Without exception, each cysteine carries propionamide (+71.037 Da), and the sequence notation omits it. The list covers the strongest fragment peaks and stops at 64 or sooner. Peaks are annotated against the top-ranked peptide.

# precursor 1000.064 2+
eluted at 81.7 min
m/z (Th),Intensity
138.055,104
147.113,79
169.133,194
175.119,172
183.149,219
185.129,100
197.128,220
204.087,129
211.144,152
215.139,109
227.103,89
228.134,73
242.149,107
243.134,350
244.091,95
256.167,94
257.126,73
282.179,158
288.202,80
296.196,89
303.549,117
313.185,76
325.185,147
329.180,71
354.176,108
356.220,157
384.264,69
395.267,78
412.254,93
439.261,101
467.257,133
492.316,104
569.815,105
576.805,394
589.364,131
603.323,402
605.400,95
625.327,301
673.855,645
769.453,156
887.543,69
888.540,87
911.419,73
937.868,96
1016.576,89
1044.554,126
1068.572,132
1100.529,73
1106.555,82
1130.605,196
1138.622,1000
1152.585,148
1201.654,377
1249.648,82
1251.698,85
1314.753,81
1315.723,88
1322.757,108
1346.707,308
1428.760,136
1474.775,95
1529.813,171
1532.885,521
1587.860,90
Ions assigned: y1 (175.12); y5 (603.32); y10 (1138.62); y10 2+ (569.82); y11 (1251.70); y12 (1322.76); y14 (1532.89); b3 (257.13); b4 (354.18); b5 (467.26); internal PLA (282.18); internal LPLA (395.27); internal PLPLA (492.32); internal PLPLAL (605.40)
Best hit: AGQPLPLALPPELVPPSFR (highly likely)
Intensity explained: 30%
Taxon: Bos taurus
Order taken from the database: A1-Q3, P6-L7, P10-V14, P15-F18
Apparently also in the isolation window: LEILTNLANEANISTLLR [z=2] - b2 (243.13); y2 (288.20); b3 (356.22); y5 (589.36); y9 (1016.58); y11 (1201.65)

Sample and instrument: Sample organism: Bos taurus. The protease used was trypsin. Spectra from Q Exactive HF.